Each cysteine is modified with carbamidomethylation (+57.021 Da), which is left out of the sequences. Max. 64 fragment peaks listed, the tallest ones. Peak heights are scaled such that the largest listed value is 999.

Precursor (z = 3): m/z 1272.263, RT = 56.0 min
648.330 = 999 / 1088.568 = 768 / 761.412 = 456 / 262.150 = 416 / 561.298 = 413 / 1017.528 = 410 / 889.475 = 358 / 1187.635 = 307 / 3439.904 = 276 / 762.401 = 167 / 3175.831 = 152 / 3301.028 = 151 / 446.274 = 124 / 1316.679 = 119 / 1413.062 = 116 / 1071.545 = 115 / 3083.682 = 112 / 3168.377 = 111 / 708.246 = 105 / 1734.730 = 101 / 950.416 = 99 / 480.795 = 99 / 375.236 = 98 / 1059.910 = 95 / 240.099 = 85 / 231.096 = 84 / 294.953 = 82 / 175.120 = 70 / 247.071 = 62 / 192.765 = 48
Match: AYQDMDIDKVDELM[Oxidation]TDITEQQEVAQQISDAISR (45%); or AYQDM[Oxidation]DIDKVDELMTDITEQQEVAQQISDAISR (45%)
Taxon: Homo sapiens | Observed mass: 3813.767 Da
Assigned peaks (best match):
175.120,y1
262.150,y2
375.236,y3
446.274,y4
561.298,y5
648.330,y6
761.412,y7
889.475,y8
1017.528,y9
1088.568,y10
1187.635,y11
1316.679,y12
1071.545,y10-NH3
231.096,internal-TE

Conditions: The sample material stems from Homo sapiens. Peptides were produced with trypsin as the protease. Fragmentation used: HCD.